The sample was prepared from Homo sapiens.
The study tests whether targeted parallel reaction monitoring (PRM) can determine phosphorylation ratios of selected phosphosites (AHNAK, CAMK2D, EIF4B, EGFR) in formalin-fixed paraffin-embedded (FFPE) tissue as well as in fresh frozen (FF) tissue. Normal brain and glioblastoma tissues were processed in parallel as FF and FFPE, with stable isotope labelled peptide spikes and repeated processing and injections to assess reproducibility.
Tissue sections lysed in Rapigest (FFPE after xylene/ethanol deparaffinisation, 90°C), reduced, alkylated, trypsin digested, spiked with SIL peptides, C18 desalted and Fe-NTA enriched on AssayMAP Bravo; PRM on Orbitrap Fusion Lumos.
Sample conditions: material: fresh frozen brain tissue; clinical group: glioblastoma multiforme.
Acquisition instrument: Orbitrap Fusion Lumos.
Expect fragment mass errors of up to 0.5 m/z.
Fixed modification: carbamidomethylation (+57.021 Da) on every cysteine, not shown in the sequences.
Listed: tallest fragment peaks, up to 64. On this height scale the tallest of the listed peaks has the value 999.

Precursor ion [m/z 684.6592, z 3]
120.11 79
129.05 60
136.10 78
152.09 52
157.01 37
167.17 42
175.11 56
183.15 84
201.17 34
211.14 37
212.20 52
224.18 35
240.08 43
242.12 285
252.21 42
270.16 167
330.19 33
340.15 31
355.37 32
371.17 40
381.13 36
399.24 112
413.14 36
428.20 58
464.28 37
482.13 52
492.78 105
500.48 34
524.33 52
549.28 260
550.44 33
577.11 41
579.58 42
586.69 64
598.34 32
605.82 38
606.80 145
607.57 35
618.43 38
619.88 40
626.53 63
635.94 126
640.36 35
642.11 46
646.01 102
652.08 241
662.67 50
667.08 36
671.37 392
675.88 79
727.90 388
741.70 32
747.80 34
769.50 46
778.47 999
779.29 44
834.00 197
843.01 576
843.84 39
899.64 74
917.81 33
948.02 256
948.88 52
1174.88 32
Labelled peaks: 175.11 y1 | 270.16 b3-H3PO4 | 340.15 a3 | 399.24 b4-H3PO4 | 492.78 y8^2 | 524.33 y4-NH3 | 549.28 y9^2 | 606.80 y10^2 | 652.08 p-H3PO4^3 | 671.37 y11^2 | 727.90 y12^2 | 778.47 y13^2 | 834.00 y14-H2O^2 | 843.01 y14^2 | 899.64 y15^2
Likeliest peptide: S[+79.9663]SLETLEDIEENAPLRR (confidence 0.55); else SS[+79.9663]LETLEDIEENAPLRR (confidence 0.40)
The peaks do not settle the modification site.
From protein: CDK5 and ABL1 enzyme substrate 1 (CABLES1, Q8TDN4) | Neutral mass: 2050.956 Da